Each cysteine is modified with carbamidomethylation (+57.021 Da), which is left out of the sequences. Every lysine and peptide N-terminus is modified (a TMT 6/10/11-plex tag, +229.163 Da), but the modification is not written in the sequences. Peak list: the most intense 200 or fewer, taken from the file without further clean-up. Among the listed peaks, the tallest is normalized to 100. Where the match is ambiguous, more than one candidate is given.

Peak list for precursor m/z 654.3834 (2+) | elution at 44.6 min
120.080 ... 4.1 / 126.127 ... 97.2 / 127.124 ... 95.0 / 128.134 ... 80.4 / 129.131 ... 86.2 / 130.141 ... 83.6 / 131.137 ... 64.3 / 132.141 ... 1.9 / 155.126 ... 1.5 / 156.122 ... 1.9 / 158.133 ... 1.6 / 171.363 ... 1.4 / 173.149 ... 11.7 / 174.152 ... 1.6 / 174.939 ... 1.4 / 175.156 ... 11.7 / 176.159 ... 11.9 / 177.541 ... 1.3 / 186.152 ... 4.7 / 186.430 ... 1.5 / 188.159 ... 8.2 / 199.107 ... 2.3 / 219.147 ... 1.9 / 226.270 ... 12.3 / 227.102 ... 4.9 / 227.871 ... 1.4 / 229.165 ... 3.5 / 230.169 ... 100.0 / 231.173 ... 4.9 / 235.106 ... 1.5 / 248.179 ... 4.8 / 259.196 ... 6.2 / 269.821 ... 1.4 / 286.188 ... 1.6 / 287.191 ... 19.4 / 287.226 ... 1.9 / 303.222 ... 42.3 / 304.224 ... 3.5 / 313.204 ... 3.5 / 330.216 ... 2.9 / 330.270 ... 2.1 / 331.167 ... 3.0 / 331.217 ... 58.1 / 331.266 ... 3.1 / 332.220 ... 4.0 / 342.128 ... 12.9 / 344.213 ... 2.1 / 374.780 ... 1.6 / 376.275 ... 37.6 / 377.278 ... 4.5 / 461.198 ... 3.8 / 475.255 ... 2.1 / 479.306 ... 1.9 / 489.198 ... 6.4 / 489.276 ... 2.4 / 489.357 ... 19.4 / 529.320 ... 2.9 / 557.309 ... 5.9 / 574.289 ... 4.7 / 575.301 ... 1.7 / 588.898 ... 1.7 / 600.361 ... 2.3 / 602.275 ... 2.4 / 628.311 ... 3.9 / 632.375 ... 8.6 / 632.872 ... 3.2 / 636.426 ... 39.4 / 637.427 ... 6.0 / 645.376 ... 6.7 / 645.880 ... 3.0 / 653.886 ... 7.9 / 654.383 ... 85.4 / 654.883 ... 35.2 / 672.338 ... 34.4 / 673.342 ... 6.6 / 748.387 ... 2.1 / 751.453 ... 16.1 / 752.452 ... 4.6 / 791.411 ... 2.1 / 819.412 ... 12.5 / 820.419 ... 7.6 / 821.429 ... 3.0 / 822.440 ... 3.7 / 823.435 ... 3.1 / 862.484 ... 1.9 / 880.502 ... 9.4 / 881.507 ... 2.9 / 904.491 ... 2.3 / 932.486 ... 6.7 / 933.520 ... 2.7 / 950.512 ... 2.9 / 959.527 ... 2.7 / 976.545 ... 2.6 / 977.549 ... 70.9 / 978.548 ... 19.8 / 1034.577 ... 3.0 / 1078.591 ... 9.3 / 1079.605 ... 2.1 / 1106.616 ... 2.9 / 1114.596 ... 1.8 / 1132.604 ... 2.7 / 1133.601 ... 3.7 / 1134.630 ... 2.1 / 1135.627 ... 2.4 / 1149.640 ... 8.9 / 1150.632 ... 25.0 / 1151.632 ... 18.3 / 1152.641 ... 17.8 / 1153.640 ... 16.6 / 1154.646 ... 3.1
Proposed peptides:
1) TPEDFLK | 99%
Modifications: only the fixed ones
Calculated mass: 1306.7538 Da
Mass error: -1.2 ppm
Backbone bonds with an ion: 6 of 6
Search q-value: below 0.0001
Protein: Gamma-tubulin complex component 2 (TUBGCP2, Q9BSJ2)
Species: Homo sapiens
Stretches of unproven order: none
Peak assignments:
- 120.080: immonium F
- 126.127: tag reporter
- 127.124: tag reporter
- 128.134: tag reporter
- 129.131: tag reporter
- 130.141: tag reporter
- 131.137: tag reporter
- 132.141: tag reporter iso1
- 199.107: internal PE-CO
- 227.102: internal PE
- 230.169: whole tag
- 231.173: whole tag iso1
- 303.222: a1
- 304.224: a1 iso1
- 331.217: b1
- 332.220: b1 iso1
- 342.128: internal PED
- 376.275: y1
- 377.278: y1 iso1
- 489.198: internal PEDF
- 489.276: y6²⁺
- 489.357: y2
- 529.320: a3
- 557.309: b3
- 636.426: y3
- 637.427: y3 iso1
- 645.376: prec-H2O²⁺
- 645.880: prec-H2O²⁺ iso1
- 654.383: prec²⁺
- 654.883: prec²⁺ iso1
- 672.338: b4
- 673.342: b4 iso1
- 751.453: y4
- 752.452: y4 iso1
- 791.411: a5
- 819.412: b5
- 820.419: b5 iso1
- 821.429: b5 iso2
- 862.484: y5-H2O
- 880.502: y5
- 881.507: y5 iso1
- 904.491: a6
- 932.486: b6
- 959.527: y6-H2O
- 977.549: y6
- 978.548: y6 iso1

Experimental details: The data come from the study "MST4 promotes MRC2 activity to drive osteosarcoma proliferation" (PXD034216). In terms of species, the sample is from Homo sapiens. Cell pellets lysed in SDT buffer, FASP trypsin digestion, TMT 6-plex labelling, high-pH reverse-phase fractionation, nanoLC C18 separation, Orbitrap data-dependent top10 HCD acquisition in positive mode. Digestion was done with trypsin. Recorded with HCD fragmentation (instrument: Orbitrap Fusion).